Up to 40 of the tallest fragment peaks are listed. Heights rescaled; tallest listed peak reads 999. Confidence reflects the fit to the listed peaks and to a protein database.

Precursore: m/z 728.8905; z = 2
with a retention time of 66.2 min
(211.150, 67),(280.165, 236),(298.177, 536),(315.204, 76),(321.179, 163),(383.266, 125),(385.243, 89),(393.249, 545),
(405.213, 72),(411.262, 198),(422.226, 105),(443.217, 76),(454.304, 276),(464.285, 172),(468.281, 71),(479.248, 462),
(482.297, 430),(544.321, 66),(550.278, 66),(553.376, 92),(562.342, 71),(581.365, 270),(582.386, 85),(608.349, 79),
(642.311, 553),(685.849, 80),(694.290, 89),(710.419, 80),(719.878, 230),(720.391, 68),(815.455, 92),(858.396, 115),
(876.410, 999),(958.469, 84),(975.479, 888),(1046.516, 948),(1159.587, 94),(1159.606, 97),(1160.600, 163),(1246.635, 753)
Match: PLSIAVFSYGTSSK, 0.99
Mods: none; Mass error: +3.8 ppm; Cleavages seen: 9 of 13; Order taken from the database: P1-L2, F7-S8, S12-K14
Annotated peaks: 280.165 -> b3-H2O, 298.177 -> b3, 321.179 -> y3, 383.266 -> a4, 385.243 -> int(LSIA), 393.249 -> b4-H2O, 405.213 -> int(AVFS), 411.262 -> b4, 422.226 -> y4, 454.304 -> a5, 464.285 -> b5-H2O, 479.248 -> y5, 482.297 -> b5, 553.376 -> a6, 581.365 -> b6, 642.311 -> y6, 710.419 -> b7-H2O, 719.878 -> p-H2O++, 815.455 -> b8, 858.396 -> y8-H2O, 876.410 -> y8, 975.479 -> y9, 1046.516 -> y10, 1159.606 -> y11, 1246.635 -> y12

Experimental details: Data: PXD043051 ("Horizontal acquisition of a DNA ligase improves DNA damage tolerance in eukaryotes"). Organism(s): Adineta vaga. Conditions of this sample: material: whole animal soluble protein extract. The peptides come from proteins digested with trypsin. The instrument was timsTOF Pro.